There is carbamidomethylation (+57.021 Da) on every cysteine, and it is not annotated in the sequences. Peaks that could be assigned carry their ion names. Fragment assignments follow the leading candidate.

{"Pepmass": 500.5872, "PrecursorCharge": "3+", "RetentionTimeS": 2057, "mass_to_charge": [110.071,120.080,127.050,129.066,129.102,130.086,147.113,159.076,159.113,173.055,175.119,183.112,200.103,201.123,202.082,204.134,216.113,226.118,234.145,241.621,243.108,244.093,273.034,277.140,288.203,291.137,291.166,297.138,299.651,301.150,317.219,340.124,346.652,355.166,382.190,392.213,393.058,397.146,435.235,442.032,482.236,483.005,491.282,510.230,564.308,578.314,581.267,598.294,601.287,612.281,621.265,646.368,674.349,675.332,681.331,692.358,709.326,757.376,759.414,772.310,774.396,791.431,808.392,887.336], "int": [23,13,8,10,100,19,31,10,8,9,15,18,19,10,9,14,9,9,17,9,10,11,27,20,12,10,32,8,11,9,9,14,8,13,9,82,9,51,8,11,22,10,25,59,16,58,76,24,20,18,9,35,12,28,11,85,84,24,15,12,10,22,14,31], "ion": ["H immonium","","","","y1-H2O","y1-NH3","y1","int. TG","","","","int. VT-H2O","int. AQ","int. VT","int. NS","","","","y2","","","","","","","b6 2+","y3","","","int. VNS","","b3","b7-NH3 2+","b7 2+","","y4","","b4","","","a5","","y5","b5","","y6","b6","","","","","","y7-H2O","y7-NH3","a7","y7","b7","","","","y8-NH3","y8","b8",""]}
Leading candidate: DSHGIAQVNSVTGSK
Confidence: 99%
Next best: none close
Formula: C61H102N20O24 | Calculated mass: 1498.7376 Da | Precursor error: +1.5 ppm | Explained intensity: 68% | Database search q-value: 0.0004 | Stretches of unproven order: D1-H3

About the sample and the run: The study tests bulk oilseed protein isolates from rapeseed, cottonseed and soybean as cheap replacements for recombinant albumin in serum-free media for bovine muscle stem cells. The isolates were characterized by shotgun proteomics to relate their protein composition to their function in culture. The sample: organism: Glycine max; material: soybean protein isolate; extract: alkaline extraction, acid precipitation, soluble at pH 7.2, ultrafiltration 3 kDa. Digestion of the proteins employed trypsin. These are HCD spectra acquired on Orbitrap Exploris 480.